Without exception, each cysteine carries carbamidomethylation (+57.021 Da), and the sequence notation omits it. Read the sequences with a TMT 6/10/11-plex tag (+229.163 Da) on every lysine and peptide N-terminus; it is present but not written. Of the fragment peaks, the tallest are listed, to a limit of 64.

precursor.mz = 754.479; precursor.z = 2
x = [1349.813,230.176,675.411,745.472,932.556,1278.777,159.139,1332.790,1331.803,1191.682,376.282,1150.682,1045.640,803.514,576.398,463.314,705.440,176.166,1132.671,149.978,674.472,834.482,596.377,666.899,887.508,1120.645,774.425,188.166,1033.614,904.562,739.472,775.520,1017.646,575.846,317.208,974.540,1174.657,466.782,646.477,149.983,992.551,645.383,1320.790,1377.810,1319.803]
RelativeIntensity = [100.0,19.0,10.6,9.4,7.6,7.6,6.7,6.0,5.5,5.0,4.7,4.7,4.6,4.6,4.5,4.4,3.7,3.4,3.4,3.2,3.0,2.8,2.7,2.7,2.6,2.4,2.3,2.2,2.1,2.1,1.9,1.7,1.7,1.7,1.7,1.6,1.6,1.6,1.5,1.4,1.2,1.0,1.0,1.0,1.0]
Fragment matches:
b1 317.208
y1 376.282
y2 463.314
b4(2+) 466.782
y3 576.398
y6(2+) 596.377
a2 646.477
b2 674.472
y4 705.440
precursor-H2O(2+) 745.472
a3 775.520
b3 803.514
y5 834.482
a4 904.562
b4 932.556
a5 1017.646
b5 1045.640
b6 1132.671
Assignment: SKEELSK
Confidence in the match: high
Modifications: only the fixed ones
Bonds covered: 6 of 6
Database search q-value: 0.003
Precursor neutral mass: 1506.943 Da
Order taken from the database: none

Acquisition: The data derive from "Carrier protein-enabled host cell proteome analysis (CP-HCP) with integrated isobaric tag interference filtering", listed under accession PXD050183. The specimen is from Escherichia coli. The peptides come from proteins digested with trypsin. Setup: Orbitrap Fusion, HCD.